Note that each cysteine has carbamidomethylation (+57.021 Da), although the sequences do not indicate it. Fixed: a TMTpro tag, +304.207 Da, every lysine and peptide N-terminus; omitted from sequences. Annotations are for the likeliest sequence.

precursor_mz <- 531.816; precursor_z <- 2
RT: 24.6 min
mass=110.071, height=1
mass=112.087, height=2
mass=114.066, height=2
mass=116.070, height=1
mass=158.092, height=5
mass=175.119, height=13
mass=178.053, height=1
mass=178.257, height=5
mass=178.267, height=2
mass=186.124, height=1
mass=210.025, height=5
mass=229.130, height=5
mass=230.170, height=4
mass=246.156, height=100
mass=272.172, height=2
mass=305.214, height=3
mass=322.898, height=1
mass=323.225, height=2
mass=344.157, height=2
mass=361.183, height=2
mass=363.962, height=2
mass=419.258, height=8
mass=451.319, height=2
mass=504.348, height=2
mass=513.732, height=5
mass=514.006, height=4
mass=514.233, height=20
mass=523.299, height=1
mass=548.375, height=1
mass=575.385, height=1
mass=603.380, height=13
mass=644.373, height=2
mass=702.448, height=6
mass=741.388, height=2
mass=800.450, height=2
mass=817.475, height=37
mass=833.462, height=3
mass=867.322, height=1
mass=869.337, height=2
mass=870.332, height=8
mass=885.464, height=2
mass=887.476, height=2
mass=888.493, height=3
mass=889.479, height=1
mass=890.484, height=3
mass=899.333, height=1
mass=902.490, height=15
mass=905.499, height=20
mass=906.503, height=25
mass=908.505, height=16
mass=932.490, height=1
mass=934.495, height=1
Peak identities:
| m/z | ion |
|---|---|
| 112.087 | imm. R-NH3 |
| 158.092 | y1-NH3 |
| 175.119 | y1 |
| 229.130 | y2-NH3 |
| 246.156 | y2 |
| 305.214 | whole tag |
| 344.157 | y3-NH3 |
| 361.183 | y3 |
| 419.258 | b1 |
| 504.348 | a2 |
| 523.299 | parent-NH3++ |
| 575.385 | a3 |
| 603.380 | b3 |
| 644.373 | y6 |
| 702.448 | b4 |
| 800.450 | b5-NH3 |
| 817.475 | b5 |
Putative peptide: NLAVDAR
How sure: 0.95
Theoretical neutral mass: 1061.6154 Da
Bonds covered: 5 of 6
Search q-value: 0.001
Residues the ladder does not order: L2-A3

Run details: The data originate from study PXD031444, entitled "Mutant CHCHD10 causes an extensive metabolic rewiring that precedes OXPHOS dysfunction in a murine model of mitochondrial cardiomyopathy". Source organism: Mus musculus. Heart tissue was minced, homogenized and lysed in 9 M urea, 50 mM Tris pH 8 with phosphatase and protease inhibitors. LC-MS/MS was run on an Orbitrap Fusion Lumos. Recorded for this sample: material: heart. Cleavage enzyme: trypsin. The fragmentation method was HCD, and the measurements were made on Orbitrap Fusion Lumos.